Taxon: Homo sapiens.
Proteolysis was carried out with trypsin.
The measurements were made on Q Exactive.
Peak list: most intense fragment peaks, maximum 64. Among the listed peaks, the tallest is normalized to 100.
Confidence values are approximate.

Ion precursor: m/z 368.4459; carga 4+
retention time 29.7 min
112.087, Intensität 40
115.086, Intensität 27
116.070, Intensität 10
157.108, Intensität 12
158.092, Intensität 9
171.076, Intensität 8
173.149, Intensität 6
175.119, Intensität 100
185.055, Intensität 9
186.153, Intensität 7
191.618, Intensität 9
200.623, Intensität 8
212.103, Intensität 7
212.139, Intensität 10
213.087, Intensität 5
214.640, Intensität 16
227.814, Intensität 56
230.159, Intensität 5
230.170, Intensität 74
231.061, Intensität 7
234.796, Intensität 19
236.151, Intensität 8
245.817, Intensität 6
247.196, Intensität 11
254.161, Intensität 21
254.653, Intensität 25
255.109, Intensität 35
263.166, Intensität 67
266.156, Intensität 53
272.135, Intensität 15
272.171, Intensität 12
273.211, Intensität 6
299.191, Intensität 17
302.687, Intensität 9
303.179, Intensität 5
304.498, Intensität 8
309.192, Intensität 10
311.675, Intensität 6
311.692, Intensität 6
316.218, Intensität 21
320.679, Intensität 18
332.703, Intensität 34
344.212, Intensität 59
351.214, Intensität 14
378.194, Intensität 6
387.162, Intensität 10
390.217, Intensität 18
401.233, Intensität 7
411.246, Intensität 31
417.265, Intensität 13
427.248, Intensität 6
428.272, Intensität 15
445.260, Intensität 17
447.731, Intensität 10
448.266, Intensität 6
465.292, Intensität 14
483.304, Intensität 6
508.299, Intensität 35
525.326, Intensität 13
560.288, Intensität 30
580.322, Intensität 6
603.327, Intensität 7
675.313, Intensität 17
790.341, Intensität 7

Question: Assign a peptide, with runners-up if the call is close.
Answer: (+229.16)-NTDDDRPPRR (prob. 0.99)

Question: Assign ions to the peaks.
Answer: y1 = 175.119 | y3 = 428.272 | y3²⁺ = 214.640 | y4 = 525.326 | y4²⁺ = 263.166 | y5³⁺ = 227.814 | y6³⁺ = 266.156 | y7³⁺ = 304.498 | b1 = 344.212 | b2 = 445.260 | b3 = 560.288 | b4 = 675.313 | b5 = 790.341 | y1-H2O = 157.108 | y1-NH3 = 158.092 | y3-NH3 = 411.246 | y4-NH3 = 508.299 | y4-NH3²⁺ = 254.653 | y5-NH3²⁺ = 332.703 | y6-NH3²⁺ = 390.217 | y7-NH3²⁺ = 447.731 | b2-H2O = 427.248 | a1 = 316.218 | a2 = 417.265 | internal-DD = 231.061 | internal-RP = 254.161 | internal-DR = 272.135 | internal-RPP = 351.214 | internal-DDR = 387.162 | R-NH3 immonium = 112.087 | tag ion = 230.170

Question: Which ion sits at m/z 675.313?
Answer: The peak at m/z 675.313 is the ion b4, which here means the first 4 residues (NTDD), charge 1+.